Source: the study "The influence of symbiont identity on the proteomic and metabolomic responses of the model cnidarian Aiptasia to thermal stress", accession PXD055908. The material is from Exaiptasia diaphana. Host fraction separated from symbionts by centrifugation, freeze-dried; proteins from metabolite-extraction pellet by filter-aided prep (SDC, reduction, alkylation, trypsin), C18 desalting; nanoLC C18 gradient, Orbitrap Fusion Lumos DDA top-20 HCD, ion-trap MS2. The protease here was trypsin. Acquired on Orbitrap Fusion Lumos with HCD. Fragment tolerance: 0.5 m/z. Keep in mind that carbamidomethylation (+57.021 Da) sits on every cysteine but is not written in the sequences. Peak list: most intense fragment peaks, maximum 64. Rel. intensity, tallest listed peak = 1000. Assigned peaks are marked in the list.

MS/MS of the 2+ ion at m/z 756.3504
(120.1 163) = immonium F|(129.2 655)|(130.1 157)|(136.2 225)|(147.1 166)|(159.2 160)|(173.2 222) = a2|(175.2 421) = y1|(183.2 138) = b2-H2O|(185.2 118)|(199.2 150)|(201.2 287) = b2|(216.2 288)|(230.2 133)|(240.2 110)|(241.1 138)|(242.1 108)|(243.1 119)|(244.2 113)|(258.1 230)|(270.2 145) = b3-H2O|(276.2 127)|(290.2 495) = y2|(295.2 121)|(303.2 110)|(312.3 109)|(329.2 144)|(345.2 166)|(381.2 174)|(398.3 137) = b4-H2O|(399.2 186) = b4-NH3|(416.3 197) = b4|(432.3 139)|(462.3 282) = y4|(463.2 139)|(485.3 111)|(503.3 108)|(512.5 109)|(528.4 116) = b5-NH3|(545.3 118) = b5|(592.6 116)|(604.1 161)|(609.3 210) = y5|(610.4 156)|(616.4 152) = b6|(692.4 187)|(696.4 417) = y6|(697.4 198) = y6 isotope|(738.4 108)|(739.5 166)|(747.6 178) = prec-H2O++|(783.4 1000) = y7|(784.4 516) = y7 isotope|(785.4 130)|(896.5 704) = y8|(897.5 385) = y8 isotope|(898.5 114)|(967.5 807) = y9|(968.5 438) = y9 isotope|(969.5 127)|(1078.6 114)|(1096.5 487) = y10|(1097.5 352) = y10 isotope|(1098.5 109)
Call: LSSQEALSSFGDDR 0.99
Monoisotopic mass: 1510.6900 Da
Error: -2.5 ppm
Matched intensity: 60%
From protein: Uncharacterized protein (A0A913YFW5)
Position in protein: 227-240
Species: Exaiptasia diaphana
Precursor neutral mass: 1510.686 Da
Order not fixed by the main ion series: L1-S2, S3-Q4, G11-D12